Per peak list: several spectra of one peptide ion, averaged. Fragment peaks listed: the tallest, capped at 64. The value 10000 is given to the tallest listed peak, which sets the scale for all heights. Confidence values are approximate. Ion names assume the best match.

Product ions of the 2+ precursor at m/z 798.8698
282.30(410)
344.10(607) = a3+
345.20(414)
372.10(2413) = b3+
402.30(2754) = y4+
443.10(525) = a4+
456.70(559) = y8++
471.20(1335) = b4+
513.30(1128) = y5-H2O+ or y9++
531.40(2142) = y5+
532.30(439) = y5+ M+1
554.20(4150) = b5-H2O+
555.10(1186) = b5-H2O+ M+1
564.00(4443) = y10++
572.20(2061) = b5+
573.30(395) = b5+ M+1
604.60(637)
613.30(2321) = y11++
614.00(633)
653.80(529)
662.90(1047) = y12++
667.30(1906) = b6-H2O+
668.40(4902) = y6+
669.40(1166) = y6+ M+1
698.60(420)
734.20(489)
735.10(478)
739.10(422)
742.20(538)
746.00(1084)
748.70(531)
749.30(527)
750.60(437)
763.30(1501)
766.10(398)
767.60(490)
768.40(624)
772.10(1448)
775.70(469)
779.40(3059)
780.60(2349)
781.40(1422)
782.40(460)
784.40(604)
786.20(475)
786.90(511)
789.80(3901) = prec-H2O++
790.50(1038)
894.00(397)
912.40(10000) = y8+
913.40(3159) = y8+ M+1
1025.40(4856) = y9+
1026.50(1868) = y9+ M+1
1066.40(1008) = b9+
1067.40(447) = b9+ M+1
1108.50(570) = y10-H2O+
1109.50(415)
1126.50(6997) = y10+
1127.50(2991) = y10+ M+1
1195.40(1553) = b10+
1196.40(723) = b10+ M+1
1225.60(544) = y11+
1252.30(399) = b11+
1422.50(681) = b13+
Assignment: C(pyrocam)EVVTLDEHEGGLR
P(correct): 99%
Lower-ranked matches: -
Modified residues: cyclised carbamidomethylation on C1; Monoisotopic mass: 1595.7250 Da; Share of listed intensity explained: 76%; Backbone bonds with an ion: 10 of 13; Protein match: Pentafunctional AROM polypeptide (aro1, Q9P7R0); Protein positions: 251-264

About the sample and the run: The sample derives from Schizosaccharomyces pombe. Fragmentation technique: CID. MS2 resolution: low (0.5 m/z tolerance).